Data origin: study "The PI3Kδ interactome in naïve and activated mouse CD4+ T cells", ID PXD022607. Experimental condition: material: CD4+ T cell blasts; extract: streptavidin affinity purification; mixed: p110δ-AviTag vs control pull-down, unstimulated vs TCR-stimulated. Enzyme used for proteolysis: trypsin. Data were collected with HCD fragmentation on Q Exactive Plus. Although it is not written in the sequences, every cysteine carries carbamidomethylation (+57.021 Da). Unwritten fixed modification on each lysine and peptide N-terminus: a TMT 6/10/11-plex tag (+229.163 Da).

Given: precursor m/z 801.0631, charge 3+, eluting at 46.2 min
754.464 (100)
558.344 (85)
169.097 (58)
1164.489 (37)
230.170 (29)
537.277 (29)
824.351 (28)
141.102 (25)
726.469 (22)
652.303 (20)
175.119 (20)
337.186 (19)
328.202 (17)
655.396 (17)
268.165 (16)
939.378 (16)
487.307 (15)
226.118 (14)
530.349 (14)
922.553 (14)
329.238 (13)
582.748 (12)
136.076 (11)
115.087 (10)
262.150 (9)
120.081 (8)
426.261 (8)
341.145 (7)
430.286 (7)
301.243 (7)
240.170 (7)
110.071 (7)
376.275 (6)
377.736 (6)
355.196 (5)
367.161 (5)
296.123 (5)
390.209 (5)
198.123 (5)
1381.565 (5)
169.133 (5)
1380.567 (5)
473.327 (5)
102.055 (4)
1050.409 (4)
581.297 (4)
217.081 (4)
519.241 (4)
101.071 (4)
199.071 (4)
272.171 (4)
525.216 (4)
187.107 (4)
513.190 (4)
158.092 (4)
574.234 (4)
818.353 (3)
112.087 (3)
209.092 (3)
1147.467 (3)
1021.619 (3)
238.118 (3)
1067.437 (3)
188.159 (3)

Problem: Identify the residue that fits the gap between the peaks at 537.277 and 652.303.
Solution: Gap of 115.026 observed, consistent with residue mass 115.027 for aspartate (D).

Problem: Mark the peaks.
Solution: y1 (175.119), y2 (262.150), y3 (390.209), y4 (537.277), y5 (652.303), y7 (824.351), y8 (939.378), y9 (1067.437), y10 (1164.489), y10^2 (582.748), y12 (1380.567), b1 (329.238), b2 (430.286), b3 (487.307), b4 (558.344), b5 (655.396), b6 (754.464), b8 (922.553), b9 (1021.619), y1-NH3 (158.092), y9-NH3 (1050.409), y9-H2O^2 (525.216), y10-NH3 (1147.467), y10-NH3^2 (574.234), a1 (301.243), a4 (530.349), a6 (726.469), internal AP-CO (141.102), internal AP (169.097), internal VS (187.107), internal PQ-CO (198.123), internal SE-H2O (199.071), internal SE (217.081), internal PQ (226.118), internal APV (268.165), internal PQD (341.145), internal PAVS (355.196), internal PQDGD (513.190), imm Q (101.071), imm E (102.055), imm R-NH3 (112.087), imm F (120.081), tag ion (230.170), y12 13C (1381.565)

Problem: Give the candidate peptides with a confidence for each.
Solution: VTGAPVPAVSEPQDGDDFQSR
Probability: 0.99
Runners-up: none

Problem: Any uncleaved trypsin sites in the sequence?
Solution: No.

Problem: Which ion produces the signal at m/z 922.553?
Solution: m/z 922.553 is identified as b8, representing the first 8 residues (VTGAPVPA), charge 1+.

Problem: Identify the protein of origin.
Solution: Small ribosomal subunit protein uS2m (Mrps2, Q924T2), residues 38 to 58.

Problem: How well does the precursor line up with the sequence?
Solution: Taking 801.0660 as the calculated m/z, the error equals -3.6 ppm.